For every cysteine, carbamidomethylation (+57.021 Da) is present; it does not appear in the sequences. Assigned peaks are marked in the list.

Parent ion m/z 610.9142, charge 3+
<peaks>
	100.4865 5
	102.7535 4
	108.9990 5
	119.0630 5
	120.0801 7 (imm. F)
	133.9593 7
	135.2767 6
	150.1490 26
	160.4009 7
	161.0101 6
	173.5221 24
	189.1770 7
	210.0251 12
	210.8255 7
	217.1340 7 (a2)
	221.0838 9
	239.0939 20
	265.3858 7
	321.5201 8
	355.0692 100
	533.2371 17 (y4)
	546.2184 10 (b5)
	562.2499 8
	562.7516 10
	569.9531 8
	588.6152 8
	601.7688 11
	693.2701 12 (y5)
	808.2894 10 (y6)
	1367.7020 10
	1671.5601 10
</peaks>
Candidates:
- FPDGEFTTQDCPECK - 0.90
Molecular formula: C77H111N19O29S2; Intensity explained: 16%; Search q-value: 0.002; Protein: Glycoprotein hormones alpha chain (CGA, P01220); Protein positions: 25-39; Precursor neutral mass: 1829.721 Da; Stretches of unproven order: F1-E5, F6-Q9, P12-K15

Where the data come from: The material is from Equus caballus. The sample: material: pregnant mare serum gonadotropin product; product: company C. Digestion of the proteins employed trypsin. The measurements were made on Q Exactive.